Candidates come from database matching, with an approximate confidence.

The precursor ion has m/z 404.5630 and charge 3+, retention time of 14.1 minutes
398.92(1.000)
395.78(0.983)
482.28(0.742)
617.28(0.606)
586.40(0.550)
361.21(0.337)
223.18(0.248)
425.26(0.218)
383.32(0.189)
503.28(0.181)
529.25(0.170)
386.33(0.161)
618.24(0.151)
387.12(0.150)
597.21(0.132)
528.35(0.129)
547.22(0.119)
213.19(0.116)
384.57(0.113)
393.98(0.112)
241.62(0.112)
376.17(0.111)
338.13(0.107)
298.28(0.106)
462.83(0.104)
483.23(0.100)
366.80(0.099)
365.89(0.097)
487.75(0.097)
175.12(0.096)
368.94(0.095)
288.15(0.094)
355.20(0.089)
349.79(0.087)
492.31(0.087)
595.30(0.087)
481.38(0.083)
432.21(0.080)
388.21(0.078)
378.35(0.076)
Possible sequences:
* [+229.1629]-DSANIGHLR (near certain, 99%)
Modifications: a TMT 6/10/11-plex tag on the N-terminus
Elemental formula: C48[13C]4H87N16[15N]O16
Calculated monoisotopic mass: 1210.6621 Da
Precursor mass error: +4.2 ppm
Explained intensity: 47%
Cleavages seen: 7 of 8
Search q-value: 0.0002
Source protein: Intermembrane lipid transfer protein VPS13C (Vps13c, Q8BX70)
Organism: Mus musculus
Explained peaks: 175.12 -> y1, 241.62 -> y4^2, 288.15 -> y2, 298.28 -> y5^2, 355.20 -> y6^2, 365.89 -> b5^2, 398.92 -> p-H2O^3, 425.26 -> y3, 432.21 -> b2, 462.83 -> b7^2, 482.28 -> y4, 483.23 -> y4+i, 503.28 -> b3, 595.30 -> y5, 617.28 -> b4, 618.24 -> b4+i

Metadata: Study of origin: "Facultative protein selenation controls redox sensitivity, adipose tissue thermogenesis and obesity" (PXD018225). Biological source: Mus musculus. Enzyme used for proteolysis: trypsin. Fragmentation was carried out by CID, with LTQ Orbitrap Velos as the instrument. Fragment tolerance: 0.5 m/z.